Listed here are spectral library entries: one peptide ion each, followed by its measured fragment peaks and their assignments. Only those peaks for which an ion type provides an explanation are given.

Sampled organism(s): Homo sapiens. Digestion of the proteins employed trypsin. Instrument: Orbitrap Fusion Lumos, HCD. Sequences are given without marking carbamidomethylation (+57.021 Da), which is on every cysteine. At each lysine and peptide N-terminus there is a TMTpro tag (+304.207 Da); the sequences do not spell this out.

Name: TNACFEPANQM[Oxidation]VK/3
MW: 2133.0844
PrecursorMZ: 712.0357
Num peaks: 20
120.081 310 imm(F)
283.141 151 PAN internal
305.215 128 tag ion
404.732 83 y4-17^2
411.198 138 PANQ internal
451.320 706 y1
520.306 86 b2
550.389 478 y2
554.312 207 y7^2
591.344 252 b3
633.426 167 y3-64
697.426 280 y3
723.378 122 a4
751.374 488 b4
898.441 246 b5
922.499 101 y5-17
999.489 101 a6
1027.483 999 b6
1107.616 116 y7
1195.578 131 b8
Posterior probability: 99%

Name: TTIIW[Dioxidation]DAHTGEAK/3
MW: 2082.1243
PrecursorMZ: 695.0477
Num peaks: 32
110.071 726 imm(H)
209.103 186 AH internal
239.114 84 HT internal
305.215 192 tag ion
332.161 129 IW[Dioxidation] internal
334.104 98 W[Dioxidation]D internal
406.263 137 b1
447.187 97 IW[Dioxidation]D internal
451.321 901 y1
464.763 227 y6-18^2
473.768 226 y6^2
500.281 122 y7-18^2
507.311 183 b2
509.287 136 y7^2
522.358 977 y2
620.395 568 b3
637.839 219 b8^2
651.400 171 y3
688.363 192 b9^2
689.046 499 precursor-18^3
708.422 935 y4
733.479 377 b4
781.394 109 b11^2
791.459 99 y5-18
809.469 999 y5
816.914 107 b12^2
946.528 163 y6
951.547 133 b5
1017.569 156 y7
1066.570 953 b6
1109.616 109 a7
1137.611 861 b7
Posterior probability: 90%

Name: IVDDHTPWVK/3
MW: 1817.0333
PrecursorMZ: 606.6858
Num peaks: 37
110.071 397 imm(H)
159.092 46 imm(W)
225.098 25 DH-28 internal
239.114 32 HT internal
253.093 60 DH internal
256.145 168 PW-28 internal
284.139 244 PW internal
305.215 53 tag ion
336.131 20 DHT-18 internal
354.141 34 DHT internal
360.225 37 y3-17^2
383.208 38 PWV internal
390.304 38 a1
417.265 156 y4^2
418.299 137 b1
433.739 31 b5-18^2
442.744 314 b5^2
451.321 576 y1
484.263 116 b6-18^2
493.268 221 b6^2
517.368 72 b2
527.313 40 y6-18^2
532.789 52 b7-18^2
541.794 22 b7^2
550.389 606 y2
600.683 194 precursor-18^3
625.829 21 b8-18^2
632.395 249 b3
736.469 288 y3
747.422 999 b4
833.521 812 y4
856.486 65 a5
884.480 186 b5
934.569 40 y5
957.533 57 a6
967.517 40 b6-18
985.528 86 b6
Posterior probability: 99%